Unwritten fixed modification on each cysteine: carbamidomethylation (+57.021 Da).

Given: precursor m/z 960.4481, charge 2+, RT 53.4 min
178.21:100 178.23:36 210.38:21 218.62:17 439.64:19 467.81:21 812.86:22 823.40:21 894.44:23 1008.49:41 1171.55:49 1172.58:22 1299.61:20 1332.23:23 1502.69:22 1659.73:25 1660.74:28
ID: IFGTDSQYNAYNEK(gg)R
Posterior probability: 90%
Molecular formula: C83H122N24O29
Precursor mass error: +0.4 ppm
Share of listed intensity explained: 41%
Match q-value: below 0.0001
Protein match: Methylsterol monooxygenase 1 (MSMO1, Q15800)
Position in protein: 271-285
Peak labels:
  1171.55 y8
  1008.49 y7
  1660.74 y13 13C
  1659.73 y13
  894.44 y6
  823.40 y5
  1299.61 y9

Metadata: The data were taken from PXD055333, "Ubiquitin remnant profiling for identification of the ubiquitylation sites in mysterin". Source organism: Homo sapiens. Sample details: strain: HEK293T; material: cells; extract: K-ε-GG ubiquitin remnant peptide enrichment. Enzyme: trypsin. Instrument and fragmentation method: Orbitrap Fusion Lumos, HCD.